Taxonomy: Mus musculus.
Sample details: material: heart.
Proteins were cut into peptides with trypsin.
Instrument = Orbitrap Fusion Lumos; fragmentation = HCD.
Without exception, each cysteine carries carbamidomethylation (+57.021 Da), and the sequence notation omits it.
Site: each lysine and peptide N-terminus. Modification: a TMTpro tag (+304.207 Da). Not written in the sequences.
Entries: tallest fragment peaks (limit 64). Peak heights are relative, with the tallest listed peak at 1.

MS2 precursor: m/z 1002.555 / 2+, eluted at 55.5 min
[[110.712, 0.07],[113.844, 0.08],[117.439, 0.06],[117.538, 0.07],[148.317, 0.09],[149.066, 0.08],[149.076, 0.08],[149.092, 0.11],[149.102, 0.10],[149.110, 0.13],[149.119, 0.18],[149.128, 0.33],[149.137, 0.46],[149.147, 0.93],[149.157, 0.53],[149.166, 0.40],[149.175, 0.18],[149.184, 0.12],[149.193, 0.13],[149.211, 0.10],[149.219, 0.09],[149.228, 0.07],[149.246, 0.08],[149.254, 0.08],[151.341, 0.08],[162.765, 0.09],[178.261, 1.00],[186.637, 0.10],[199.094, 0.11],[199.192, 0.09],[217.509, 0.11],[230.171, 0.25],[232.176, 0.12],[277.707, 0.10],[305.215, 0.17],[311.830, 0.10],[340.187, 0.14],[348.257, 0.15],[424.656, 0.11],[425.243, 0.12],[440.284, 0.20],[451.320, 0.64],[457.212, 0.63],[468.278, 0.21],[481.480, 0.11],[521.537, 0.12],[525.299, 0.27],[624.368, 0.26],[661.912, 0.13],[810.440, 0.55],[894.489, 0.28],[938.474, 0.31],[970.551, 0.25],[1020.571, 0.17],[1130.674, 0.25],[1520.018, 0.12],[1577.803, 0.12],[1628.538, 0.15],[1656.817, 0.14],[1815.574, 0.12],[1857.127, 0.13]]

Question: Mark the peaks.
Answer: cleaved tag 305.215 | a1 440.284 | y1 451.320 | b1 468.278 | b2 525.299 | b3 624.368 | b5 810.440 | p-CH4SO(2+) 970.551 | b7 1020.571 | y8-CH4SO 1130.674

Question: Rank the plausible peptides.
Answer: YGVGEPLESM(ox)AVK (confidence 99%)